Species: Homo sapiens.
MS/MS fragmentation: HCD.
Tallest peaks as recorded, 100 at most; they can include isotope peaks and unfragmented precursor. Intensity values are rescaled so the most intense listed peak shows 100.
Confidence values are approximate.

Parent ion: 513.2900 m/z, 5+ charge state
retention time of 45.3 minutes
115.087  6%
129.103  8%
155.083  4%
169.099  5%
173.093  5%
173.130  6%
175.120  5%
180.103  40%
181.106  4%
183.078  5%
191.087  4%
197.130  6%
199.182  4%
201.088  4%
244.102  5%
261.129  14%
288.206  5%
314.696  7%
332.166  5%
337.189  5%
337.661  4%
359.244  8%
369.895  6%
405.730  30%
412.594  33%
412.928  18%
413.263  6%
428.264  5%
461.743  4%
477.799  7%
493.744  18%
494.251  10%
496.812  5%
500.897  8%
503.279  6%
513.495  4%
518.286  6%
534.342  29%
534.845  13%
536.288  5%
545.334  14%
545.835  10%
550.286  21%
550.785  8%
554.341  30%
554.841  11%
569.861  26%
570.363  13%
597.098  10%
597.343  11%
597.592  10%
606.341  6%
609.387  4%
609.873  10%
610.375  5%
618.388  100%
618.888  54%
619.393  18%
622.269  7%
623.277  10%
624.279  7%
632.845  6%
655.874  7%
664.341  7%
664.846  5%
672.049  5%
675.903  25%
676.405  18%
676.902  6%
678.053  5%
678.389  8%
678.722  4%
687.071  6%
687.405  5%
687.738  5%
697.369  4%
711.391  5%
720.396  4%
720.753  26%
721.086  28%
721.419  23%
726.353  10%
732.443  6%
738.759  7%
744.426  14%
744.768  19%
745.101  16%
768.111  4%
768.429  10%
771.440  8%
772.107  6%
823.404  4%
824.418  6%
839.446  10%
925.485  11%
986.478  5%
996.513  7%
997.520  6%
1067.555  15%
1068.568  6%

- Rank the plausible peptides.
  IM[Oxidation]AATNRPDIIDPAILRPGRLDK, probability 90%

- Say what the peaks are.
  y1-H2O	129.103
internal PG	155.083
internal PA	169.099
internal AT	173.093
b2-CH4SO	197.130
b2	261.129
b3	332.166
y11(3+)	412.594
y11(3+) isotope	412.928
y11(3+) 2nd isotope	413.263
y8(2+)	477.799
b9(2+)	493.744
b9(2+) isotope	494.251
y9(2+)	534.342
y9(2+) isotope	534.845
b10(2+)	550.286
b10(2+) isotope	550.785
y10(2+)	569.861
y10(2+) isotope	570.363
y11-H2O(2+)	609.387
y11-NH3(2+)	609.873
y11-NH3(2+) isotope	610.375
y11(2+)	618.388
y11(2+) isotope	618.888
y11(2+) 2nd isotope	619.393
b12(2+)	664.341
b12(2+) isotope	664.846
y12(2+)	675.903
y12(2+) isotope	676.405
y12(2+) 2nd isotope	676.902
y18(3+)	687.071
y18(3+) isotope	687.405
y18(3+) 2nd isotope	687.738
y19(3+)	720.753
y19(3+) isotope	721.086
y19(3+) 2nd isotope	721.419
y13(2+)	732.443
y20(3+)	744.426
y21(3+)	768.111
b9	986.478